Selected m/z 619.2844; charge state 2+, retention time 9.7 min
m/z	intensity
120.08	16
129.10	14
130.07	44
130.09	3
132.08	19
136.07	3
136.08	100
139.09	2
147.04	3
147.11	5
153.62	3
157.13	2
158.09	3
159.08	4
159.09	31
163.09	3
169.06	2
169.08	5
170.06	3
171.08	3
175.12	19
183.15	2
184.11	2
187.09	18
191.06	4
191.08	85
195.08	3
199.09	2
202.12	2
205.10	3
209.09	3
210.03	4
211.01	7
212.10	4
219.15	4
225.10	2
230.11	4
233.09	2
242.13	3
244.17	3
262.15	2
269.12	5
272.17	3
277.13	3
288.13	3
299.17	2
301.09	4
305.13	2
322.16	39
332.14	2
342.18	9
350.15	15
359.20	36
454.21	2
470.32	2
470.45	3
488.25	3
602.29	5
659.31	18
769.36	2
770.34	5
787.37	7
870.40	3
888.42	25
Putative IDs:
1. YWTQGNEPSR (confidence 0.99)
Mods: none | Molecular formula: C54H76N16O18 | Theoretical neutral mass: 1236.5523 Da | Share of listed intensity explained: 52% | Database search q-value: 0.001 | Measured neutral mass: 1236.554 Da | Order taken from the database: Y1-W2
Assignments: Imm-Y (136.08); y1-NH3 (158.09); Imm-W (159.09); y1 (175.12); internal TQ-CO (202.12); internal TQ-H2O (212.10); internal TQ (230.11); y2 (262.15); internal WT (288.13); a2 (322.16); b2-H2O (332.14); y3-NH3 (342.18); b2 (350.15); y3 (359.20); y4 (488.25); y5 (602.29); y6 (659.31); y7-H2O (769.36); y7-NH3 (770.34); y7 (787.37); y8-H2O (870.40); y8 (888.42)

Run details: The study's record names Aeromonas bestiarum and Aeromonas rivuli. Sample conditions: strain: DSM 13956; material: culture supernatant (secretome); medium: M9 minimal medium with amorphous chitin 0.5 g/L. Enzyme: trypsin. These are HCD spectra acquired on Q Exactive HF.